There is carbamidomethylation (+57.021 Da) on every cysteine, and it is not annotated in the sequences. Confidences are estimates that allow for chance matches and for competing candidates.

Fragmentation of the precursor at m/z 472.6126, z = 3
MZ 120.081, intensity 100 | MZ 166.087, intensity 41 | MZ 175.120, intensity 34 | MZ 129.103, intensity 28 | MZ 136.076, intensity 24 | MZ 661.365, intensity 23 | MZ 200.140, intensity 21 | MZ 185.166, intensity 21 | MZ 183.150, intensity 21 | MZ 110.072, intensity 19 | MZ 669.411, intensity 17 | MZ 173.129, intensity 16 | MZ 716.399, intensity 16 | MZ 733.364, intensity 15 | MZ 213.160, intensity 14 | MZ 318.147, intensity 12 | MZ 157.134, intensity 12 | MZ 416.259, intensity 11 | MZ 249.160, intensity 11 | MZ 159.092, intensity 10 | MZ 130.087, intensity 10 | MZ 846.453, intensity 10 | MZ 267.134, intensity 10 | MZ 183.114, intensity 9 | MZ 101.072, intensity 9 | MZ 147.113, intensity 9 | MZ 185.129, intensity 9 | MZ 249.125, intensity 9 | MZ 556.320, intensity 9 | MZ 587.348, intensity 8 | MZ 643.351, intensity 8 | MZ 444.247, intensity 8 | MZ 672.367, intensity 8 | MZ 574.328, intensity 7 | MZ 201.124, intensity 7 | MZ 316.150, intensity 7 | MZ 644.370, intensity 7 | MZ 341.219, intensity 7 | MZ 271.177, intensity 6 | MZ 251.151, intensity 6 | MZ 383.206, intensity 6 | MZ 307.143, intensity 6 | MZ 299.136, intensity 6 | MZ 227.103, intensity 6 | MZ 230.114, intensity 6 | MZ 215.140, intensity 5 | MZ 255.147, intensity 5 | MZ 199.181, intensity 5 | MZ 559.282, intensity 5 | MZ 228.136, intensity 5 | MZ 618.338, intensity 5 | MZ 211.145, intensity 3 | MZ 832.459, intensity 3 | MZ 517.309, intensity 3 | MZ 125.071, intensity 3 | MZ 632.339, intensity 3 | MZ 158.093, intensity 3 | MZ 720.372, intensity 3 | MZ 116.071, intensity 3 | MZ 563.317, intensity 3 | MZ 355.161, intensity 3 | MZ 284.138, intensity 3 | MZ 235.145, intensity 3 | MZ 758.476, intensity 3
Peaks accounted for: y1 +R (175.120), y4 +GAL (416.259), y5 +T (517.309), y6 +G (574.328), y7 +S (661.365), b2 +LV (213.160), y1-NH3 (158.093), y2-NH3 (271.177), y6-H2O (556.320), y7-H2O (643.351), a2 (185.166), imm Q (101.072)
Call: LVITQSISGTGALR
Confidence in the match: good, 90%
Other candidates: -
Share of listed intensity explained: 20%
Taxon: Neurospora crassa
Residues whose order the peaks leave open: L1-V2, I3-I7, G11-L13

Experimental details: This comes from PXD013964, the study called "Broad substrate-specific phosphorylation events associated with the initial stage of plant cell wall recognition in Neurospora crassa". Sample from Neurospora crassa. Sample details: strain: FGSC 2489; genotype: wild type; medium: Vogel's salts, pre-grown on 2% sucrose; treatment: D-xylose; dose: 2 mM; time: 2 minute. Cleaved with trypsin. Data acquired on Q Exactive.